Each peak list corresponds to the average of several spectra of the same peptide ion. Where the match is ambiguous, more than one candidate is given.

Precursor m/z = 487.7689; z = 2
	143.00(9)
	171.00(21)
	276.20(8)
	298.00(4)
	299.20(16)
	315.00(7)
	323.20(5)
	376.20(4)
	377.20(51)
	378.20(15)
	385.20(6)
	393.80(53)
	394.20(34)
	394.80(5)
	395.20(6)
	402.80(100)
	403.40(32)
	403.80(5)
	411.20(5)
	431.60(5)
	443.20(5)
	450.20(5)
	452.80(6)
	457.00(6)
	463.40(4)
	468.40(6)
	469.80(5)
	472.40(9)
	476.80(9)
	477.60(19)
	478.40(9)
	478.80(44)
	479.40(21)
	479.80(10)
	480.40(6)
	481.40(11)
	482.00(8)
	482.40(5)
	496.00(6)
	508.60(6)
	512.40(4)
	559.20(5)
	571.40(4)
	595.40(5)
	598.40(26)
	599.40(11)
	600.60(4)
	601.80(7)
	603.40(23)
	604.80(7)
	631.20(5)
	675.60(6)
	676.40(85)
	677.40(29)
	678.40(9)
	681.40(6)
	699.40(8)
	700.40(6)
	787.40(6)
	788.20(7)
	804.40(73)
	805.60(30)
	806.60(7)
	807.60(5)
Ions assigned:
m/z 276.20: y2
m/z 377.20: y3
m/z 676.40: y5
m/z 804.40: y6
m/z 402.80: y6 2+
m/z 171.00: b2
m/z 299.20: b3
m/z 598.40: b5
m/z 699.40: b6
m/z 787.40: y6-NH3
m/z 681.40: b6-H2O
m/z 143.00: a2
m/z 478.80: prec-H2O 2+
m/z 378.20: y3 13C
m/z 599.40: b5 13C
m/z 677.40: y5 13C
m/z 805.60: y6 13C
First choice: AVQWLTEK
Probability correct: 90%
Formula: C45H71N11O13; Explained intensity: 55%; Backbone bonds with an ion: 4 of 7

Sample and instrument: Sampled organism(s): Danio rerio. How were the ions fragmented? By CID. Low-resolution MS/MS; allow 0.5 m/z on fragment masses.